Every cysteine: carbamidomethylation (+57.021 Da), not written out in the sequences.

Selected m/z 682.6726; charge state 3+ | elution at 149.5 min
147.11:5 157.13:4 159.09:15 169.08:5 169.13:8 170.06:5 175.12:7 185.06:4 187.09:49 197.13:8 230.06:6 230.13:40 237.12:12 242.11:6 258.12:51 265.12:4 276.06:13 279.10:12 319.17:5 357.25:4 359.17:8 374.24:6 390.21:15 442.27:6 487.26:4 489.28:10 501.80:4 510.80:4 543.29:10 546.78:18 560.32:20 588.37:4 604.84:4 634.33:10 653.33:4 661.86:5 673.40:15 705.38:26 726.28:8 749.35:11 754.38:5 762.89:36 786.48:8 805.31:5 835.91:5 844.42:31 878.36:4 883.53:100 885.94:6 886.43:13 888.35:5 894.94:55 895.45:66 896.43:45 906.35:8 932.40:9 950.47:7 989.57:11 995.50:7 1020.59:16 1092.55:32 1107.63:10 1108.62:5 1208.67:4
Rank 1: AWTYDSNTSHPLLAVAGSR (99%)
Modifications: none | Molecular formula: C90H136N26O29 | Theoretical neutral mass: 2044.9967 Da | Precursor mass error: -0.3 ppm | Matched intensity: 66% | From protein: Polycomb protein EED (EED, O75530) | Location: 151-169 | Neutral mass: 2044.996 Da
Assigned peaks:
| m/z | ion |
|---|---|
| 159.09 | imm W |
| 175.12 | y1 |
| 230.13 | a2 |
| 237.12 | internal-TY-CO |
| 258.12 | b2 |
| 265.12 | internal-TY |
| 279.10 | internal-YD |
| 319.17 | y3 |
| 359.17 | b3 |
| 390.21 | y4 |
| 442.27 | y9²⁺ |
| 489.28 | y5 |
| 501.80 | y10-H2O²⁺ |
| 510.80 | y10²⁺ |
| 543.29 | y6-NH3 |
| 560.32 | y6 |
| 604.84 | y12²⁺ |
| 661.86 | y13²⁺ |
| 673.40 | y7 |
| 705.38 | y14²⁺ |
| 754.38 | y15-NH3²⁺ |
| 762.89 | y15²⁺ |
| 786.48 | y8 |
| 835.91 | y16-NH3²⁺ |
| 844.42 | y16²⁺ |
| 883.53 | y9 |
| 885.94 | y17-H2O²⁺ |
| 886.43 | y17-NH3²⁺ |
| 894.94 | y17²⁺ |
| 895.45 | y17²⁺+i |
| 1020.59 | y10 |
| 1107.63 | y11 |
| 1208.67 | y12 |

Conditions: Origin (species): Homo sapiens. Sample details: strain: K562; treatment: none (nuclear proteome); extract: nuclear extract, FASP digest; method: label-free, SAX fractionation; fraction: SAX pH 8. Precursors were fragmented using HCD.